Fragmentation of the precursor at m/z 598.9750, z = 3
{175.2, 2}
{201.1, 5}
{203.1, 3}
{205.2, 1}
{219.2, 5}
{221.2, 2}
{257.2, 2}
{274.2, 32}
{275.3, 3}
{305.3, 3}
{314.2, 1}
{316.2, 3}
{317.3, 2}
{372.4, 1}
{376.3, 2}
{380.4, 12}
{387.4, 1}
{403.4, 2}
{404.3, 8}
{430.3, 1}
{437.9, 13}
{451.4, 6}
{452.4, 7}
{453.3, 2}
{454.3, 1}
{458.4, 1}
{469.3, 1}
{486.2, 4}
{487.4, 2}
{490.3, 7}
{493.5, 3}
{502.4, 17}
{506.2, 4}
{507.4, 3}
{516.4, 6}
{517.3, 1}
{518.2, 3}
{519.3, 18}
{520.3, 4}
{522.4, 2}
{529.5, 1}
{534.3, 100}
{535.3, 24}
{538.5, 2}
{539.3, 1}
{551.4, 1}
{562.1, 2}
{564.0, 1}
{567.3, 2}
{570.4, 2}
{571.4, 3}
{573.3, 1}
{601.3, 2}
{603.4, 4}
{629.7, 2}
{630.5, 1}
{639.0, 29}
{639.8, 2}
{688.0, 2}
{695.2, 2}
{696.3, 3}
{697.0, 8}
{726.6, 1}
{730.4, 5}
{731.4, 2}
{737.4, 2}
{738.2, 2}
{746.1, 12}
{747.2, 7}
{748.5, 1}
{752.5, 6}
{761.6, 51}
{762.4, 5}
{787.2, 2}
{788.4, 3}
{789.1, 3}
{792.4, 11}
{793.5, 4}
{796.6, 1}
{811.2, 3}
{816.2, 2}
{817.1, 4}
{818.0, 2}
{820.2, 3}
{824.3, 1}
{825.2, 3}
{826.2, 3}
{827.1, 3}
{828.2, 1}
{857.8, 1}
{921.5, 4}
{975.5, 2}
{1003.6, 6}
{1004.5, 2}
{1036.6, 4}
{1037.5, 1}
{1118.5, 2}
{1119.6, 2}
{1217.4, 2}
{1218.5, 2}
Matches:
#1 [+304.2054]-VDASDEDRISEVR (0.99)
PTMs: an iTRAQ 8-plex tag on the N-terminus; Calculated mass: 1793.9062 Da; Matched intensity: 36%; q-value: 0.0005; Measured neutral mass: 1793.903 Da; Order not shown by the fragments: A3-D5, R8-I9, S10-E11
Annotated peaks: y(1) (175.2) | y(2)-NH3 (257.2) | y(2) (274.2) | a(1) (376.3) | y(6)^2 (380.4) | b(1) (404.3) | y(7)^2 (437.9) | y(4) (490.3) | y(8)^2 (502.4) | y(11)^2 (639.0) | b(11)^2 (761.6) | b(5) (792.4) | b(5) isotope (793.5) | b(6) (921.5) | y(8) (1003.6) | y(8) isotope (1004.5) | b(7) (1036.6) | b(7) isotope (1037.5)

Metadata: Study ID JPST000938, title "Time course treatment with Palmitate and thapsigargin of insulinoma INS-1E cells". Species sampled: Rattus rattus. Experimental condition: material: INS-1E insulinoma cells; strain: INS-1E. The protease used was trypsin. MS2 spectra: CID, acquired on LTQ Orbitrap Velos. Low-resolution MS/MS; allow 0.5 m/z on fragment masses.